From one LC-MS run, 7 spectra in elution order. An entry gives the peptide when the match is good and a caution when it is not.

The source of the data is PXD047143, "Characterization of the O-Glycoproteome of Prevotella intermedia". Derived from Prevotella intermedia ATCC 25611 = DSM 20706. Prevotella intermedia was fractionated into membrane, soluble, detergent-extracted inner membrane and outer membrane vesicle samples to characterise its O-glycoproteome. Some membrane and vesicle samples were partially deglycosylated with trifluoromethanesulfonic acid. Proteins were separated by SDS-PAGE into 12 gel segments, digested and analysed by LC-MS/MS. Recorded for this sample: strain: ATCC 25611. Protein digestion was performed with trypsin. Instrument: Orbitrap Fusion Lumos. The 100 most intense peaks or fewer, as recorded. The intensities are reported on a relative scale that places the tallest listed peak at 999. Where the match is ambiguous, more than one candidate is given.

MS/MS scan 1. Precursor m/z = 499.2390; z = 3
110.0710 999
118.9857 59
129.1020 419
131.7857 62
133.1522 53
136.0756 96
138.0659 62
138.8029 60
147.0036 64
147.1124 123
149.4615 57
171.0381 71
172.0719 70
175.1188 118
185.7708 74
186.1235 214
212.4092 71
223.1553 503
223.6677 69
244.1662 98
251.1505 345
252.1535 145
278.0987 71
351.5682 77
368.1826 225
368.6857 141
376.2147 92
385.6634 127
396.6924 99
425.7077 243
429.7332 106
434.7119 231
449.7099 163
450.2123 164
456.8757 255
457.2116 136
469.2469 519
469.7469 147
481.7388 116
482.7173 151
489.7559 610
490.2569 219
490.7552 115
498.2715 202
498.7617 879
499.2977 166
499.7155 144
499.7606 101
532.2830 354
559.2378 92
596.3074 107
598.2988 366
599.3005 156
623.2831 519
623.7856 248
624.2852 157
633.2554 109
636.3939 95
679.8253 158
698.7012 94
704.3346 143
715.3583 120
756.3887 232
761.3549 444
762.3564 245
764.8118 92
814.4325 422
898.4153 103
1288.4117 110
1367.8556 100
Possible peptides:
1. HIFAEHGGN(deam)GGRDK [98%]
Formula: C63H94N22O21 | Matched intensity: 46% | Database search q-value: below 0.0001
What each peak is: imm H at 110.0710, y1-H2O at 129.1020, y1 at 147.1124, a2 at 223.1553, b2 at 251.1505, b2 M+1 at 252.1535, b6 2+ at 368.1826, b6 2+ M+1 at 368.6857, b7 2+ at 396.6924, y9 2+ at 449.7099, y9 2+ M+1 at 450.2123, b9 2+ at 482.7173, y5 at 532.2830, b5 at 598.2988, b5 M+1 at 599.3005, y12 2+ at 623.2831, y12 2+ M+1 at 623.7856, y12 2+ M+2 at 624.2852, y13 2+ at 679.8253, y7 at 704.3346, y8 at 761.3549, y8 M+1 at 762.3564, y9 at 898.4153

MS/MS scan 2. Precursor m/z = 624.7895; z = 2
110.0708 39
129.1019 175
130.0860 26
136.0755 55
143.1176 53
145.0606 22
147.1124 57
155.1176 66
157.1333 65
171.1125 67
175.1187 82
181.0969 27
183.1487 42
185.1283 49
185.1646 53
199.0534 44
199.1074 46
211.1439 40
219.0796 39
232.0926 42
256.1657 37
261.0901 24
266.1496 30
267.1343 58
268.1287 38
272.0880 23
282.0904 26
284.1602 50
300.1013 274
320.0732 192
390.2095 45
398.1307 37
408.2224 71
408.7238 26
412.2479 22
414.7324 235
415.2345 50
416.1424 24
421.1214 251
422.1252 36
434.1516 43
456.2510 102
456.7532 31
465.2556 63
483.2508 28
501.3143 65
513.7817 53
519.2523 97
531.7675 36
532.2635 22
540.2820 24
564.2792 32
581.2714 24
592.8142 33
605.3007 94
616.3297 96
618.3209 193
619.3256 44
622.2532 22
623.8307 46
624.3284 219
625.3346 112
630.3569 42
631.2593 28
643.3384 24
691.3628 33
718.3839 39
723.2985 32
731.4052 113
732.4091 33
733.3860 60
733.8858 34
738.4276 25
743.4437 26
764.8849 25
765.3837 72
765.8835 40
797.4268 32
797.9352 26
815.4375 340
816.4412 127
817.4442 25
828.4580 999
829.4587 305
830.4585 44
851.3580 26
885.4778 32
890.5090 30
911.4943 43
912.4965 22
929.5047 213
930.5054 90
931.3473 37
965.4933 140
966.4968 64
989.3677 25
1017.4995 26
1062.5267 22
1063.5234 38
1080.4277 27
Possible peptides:
1. C(cys)PTPIVENTR [90%]
Formula: C50H85N15O18S2 | Matched intensity: 48% | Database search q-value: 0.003
What each peak is: int PT-CO at 171.1125, y1 at 175.1187, int PT-H2O at 181.0969, int PI-CO at 183.1487, int PT at 199.1074, int PI at 211.1439, b2 at 320.0732, y3 at 390.2095, y7 2+ at 414.7324, y7 2+ M+1 at 415.2345, b3 at 421.1214, b3 M+1 at 422.1252, y8-H2O 2+ at 456.2510, y8-H2O 2+ M+1 at 456.7532, y8 2+ at 465.2556, y9 2+ at 513.7817, y4 at 519.2523, y5 at 618.3209, y5 M+1 at 619.3256, b5 at 631.2593, y6 at 731.4052, y6 M+1 at 732.4091, y7 at 828.4580, y7 M+1 at 829.4587, y7 M+2 at 830.4585, y8-H2O at 911.4943, y8-H2O M+1 at 912.4965, y8 at 929.5047, y8 M+1 at 930.5054

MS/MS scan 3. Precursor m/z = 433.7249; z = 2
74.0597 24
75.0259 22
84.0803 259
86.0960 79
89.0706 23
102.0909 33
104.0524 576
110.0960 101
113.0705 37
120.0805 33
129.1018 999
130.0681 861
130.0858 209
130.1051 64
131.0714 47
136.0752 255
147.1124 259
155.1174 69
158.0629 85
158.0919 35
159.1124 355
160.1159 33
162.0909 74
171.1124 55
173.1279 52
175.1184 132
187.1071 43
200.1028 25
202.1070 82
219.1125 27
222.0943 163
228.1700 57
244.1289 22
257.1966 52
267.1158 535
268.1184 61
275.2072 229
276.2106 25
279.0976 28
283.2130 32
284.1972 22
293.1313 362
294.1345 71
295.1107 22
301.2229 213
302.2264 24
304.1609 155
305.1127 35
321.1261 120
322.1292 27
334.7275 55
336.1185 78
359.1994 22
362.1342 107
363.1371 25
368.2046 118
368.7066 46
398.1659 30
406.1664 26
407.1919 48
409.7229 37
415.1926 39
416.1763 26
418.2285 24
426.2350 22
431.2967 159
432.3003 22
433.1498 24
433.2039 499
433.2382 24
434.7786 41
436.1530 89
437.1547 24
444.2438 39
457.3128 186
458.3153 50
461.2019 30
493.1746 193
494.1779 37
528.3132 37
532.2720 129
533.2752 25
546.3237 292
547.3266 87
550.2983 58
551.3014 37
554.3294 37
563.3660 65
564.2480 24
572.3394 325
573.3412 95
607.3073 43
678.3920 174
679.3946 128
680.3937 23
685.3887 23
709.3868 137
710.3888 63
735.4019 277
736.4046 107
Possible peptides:
1. (+26)-MYDGVKK [85%]
Matched intensity: 50% | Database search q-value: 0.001
What each peak is: imm K-NH3 at 84.0803, imm M at 104.0524, y1-H2O at 129.1018, a1 at 130.0681, y1-NH3 at 130.0858, y1-H2O M+1 at 130.1051, a1 M+1 at 131.0714, imm Y at 136.0752, y1 at 147.1124, b1 at 158.0629, y2-H2O at 257.1966, y2 at 275.2072, y2 M+1 at 276.2106, a2 at 293.1313, a2 M+1 at 294.1345, b2 at 321.1261, b2 M+1 at 322.1292, int YDG at 336.1185, y4 at 431.2967, y4 M+1 at 432.3003, b3 at 436.1530, b3 M+1 at 437.1547, b4 at 493.1746, b4 M+1 at 494.1779, y5-H2O at 528.3132, y5 at 546.3237, y5 M+1 at 547.3266, y6 at 709.3868, y6 M+1 at 710.3888

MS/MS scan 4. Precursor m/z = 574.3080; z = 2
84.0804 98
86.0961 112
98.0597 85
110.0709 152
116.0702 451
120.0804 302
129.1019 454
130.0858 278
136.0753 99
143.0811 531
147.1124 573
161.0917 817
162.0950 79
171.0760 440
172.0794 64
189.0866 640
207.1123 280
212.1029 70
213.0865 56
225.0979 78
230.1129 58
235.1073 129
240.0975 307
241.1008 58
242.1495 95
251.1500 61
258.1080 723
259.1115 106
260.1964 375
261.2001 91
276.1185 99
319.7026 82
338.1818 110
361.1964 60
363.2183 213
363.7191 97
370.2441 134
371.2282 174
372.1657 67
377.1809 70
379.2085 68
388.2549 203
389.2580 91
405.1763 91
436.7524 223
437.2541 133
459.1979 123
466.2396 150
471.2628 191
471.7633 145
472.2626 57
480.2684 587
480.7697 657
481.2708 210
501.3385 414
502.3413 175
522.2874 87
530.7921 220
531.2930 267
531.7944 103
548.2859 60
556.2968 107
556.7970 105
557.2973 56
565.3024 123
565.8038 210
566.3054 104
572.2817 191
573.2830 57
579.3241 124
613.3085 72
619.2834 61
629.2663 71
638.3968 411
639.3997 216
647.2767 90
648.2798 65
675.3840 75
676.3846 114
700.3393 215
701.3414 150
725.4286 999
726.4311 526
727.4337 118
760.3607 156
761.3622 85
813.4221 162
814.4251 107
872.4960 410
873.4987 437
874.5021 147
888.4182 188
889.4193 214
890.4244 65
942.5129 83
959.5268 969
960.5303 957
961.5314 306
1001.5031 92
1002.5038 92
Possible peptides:
1. STSFSHLQLK [99%]
Formula: C51H82N14O16 | Matched intensity: 81% | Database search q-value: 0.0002
What each peak is: imm K-NH3 at 84.0804, imm L/I at 86.0961, imm H at 110.0709, imm F at 120.0804, y1-H2O at 129.1019, y1-NH3 at 130.0858, y1 at 147.1124, a2 at 161.0917, a2 M+1 at 162.0950, b2-H2O at 171.0760, b2-H2O M+1 at 172.0794, b2 at 189.0866, int SF-CO at 207.1123, int SH at 225.0979, int SF at 235.1073, int LQ at 242.1495, int HL at 251.1500, b3-H2O at 258.1080, b3-H2O M+1 at 259.1115, y2 at 260.1964, y2 M+1 at 261.2001, b3 at 276.1185, y5 2+ at 319.7026, int SHL at 338.1818, y6 2+ at 363.2183, y6 2+ M+1 at 363.7191, y3-H2O at 370.2441, y3-NH3 at 371.2282, int FSH at 372.1657, int HLQ at 379.2085, y3 at 388.2549, y3 M+1 at 389.2580, b4-H2O at 405.1763, y7 2+ at 436.7524, y7 2+ M+1 at 437.2541, int SFSH at 459.1979, int SHLQ at 466.2396, y8-H2O 2+ at 471.2628, y8-H2O 2+ M+1 at 471.7633, y8-H2O 2+ M+2 at 472.2626, y8 2+ at 480.2684, y8 2+ M+1 at 480.7697, y8 2+ M+2 at 481.2708, y4 at 501.3385, y4 M+1 at 502.3413, y9 2+ at 530.7921, y9 2+ M+1 at 531.2930, y9 2+ M+2 at 531.7944, precursor-H2O 2+ at 565.3024, a6 at 619.2834, b6-H2O at 629.2663, y5 at 638.3968, y5 M+1 at 639.3997, b6 at 647.2767, b6 M+1 at 648.2798, y6 at 725.4286, y6 M+1 at 726.4311, y6 M+2 at 727.4337, b7 at 760.3607, b7 M+1 at 761.3622, y7 at 872.4960, y7 M+1 at 873.4987, y7 M+2 at 874.5021, b8 at 888.4182, y8 at 959.5268, y8 M+1 at 960.5303, y8 M+2 at 961.5314, b9 at 1001.5031, b9 M+1 at 1002.5038

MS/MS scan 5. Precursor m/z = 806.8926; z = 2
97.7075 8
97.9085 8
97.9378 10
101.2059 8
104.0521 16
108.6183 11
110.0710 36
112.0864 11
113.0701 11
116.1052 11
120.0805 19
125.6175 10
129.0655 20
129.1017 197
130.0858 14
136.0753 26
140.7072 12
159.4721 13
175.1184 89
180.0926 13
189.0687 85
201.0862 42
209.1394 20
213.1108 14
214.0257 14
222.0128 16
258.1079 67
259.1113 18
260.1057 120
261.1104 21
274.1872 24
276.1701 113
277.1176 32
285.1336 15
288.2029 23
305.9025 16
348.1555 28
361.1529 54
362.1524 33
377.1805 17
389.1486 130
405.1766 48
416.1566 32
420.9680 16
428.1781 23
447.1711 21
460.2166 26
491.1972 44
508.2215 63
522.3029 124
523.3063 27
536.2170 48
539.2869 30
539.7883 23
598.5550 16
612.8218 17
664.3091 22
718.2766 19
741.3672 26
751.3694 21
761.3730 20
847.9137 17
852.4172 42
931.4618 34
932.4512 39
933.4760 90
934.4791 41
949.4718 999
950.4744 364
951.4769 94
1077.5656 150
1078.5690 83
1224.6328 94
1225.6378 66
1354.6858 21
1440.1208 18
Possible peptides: no confident match

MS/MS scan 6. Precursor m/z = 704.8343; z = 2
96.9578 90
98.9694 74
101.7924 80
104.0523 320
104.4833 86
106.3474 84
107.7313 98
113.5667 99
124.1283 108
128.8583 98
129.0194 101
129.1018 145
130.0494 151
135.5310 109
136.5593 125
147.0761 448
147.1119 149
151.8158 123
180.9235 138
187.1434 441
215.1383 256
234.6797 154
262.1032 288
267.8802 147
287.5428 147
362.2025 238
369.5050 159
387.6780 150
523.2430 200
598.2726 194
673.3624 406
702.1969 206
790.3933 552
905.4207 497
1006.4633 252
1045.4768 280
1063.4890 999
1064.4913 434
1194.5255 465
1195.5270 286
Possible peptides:
1. LTMGTDGE(me)DLSGAK [70%]
2. LTMGTDGED(me)LSGAK [20%]
What each peak is under the best match: imm M at 104.0523, y1-H2O at 129.1018, y1 at 147.1119, a2 at 187.1434, b2 at 215.1383, y4 at 362.2025, y11-H2O 2+ at 523.2430, y8 at 790.3933, y9 at 905.4207, y10 at 1006.4633, y11-H2O at 1045.4768, y11 at 1063.4890, y11 M+1 at 1064.4913, y12 at 1194.5255, y12 M+1 at 1195.5270

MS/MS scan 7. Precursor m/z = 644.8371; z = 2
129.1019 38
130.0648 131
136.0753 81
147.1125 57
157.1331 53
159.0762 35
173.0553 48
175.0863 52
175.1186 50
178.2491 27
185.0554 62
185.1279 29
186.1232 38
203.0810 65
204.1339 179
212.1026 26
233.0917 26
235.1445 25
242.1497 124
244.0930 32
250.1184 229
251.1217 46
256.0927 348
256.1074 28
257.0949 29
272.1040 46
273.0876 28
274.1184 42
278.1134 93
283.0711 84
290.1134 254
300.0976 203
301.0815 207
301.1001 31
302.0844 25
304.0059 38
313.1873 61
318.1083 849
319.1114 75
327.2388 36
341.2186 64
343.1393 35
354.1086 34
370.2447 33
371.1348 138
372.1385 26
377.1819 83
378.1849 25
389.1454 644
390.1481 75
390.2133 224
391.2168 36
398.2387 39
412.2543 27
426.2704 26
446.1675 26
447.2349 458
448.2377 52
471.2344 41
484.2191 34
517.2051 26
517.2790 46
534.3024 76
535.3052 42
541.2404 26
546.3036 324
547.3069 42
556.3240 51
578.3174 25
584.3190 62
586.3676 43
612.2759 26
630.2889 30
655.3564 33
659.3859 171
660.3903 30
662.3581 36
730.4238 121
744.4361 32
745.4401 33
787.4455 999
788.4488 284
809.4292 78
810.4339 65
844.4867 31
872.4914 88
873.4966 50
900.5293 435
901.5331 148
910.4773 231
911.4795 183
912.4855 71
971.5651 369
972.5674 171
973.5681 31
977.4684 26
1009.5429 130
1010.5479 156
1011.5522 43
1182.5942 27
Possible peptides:
1. DW(ox)AIGAIVGWGK [75%]
What each peak is: y1-H2O at 129.1019, y1 at 147.1125, int AI-CO at 157.1331, int AI at 185.1279, y2-H2O at 186.1232, y2 at 204.1339, int AIG at 242.1497, int W(ox)A at 274.1184, a2 at 290.1134, b2-H2O at 300.0976, b2-H2O M+1 at 301.1001, int AIGA at 313.1873, b2 at 318.1083, b2 M+1 at 319.1114, int GAIV at 341.2186, b3-H2O at 371.1348, b3-H2O M+1 at 372.1385, b3 at 389.1454, b3 M+1 at 390.1481, y3 at 390.2133, y3 M+1 at 391.2168, y4 at 447.2349, y4 M+1 at 448.2377, b4-H2O at 484.2191, b5-H2O at 541.2404, y5 at 546.3036, y5 M+1 at 547.3069, b6-H2O at 612.2759, b6 at 630.2889, y6 at 659.3859, y6 M+1 at 660.3903, y7 at 730.4238, y8 at 787.4455, y8 M+1 at 788.4488, y9 at 900.5293, y9 M+1 at 901.5331, y10 at 971.5651, y10 M+1 at 972.5674, y10 M+2 at 973.5681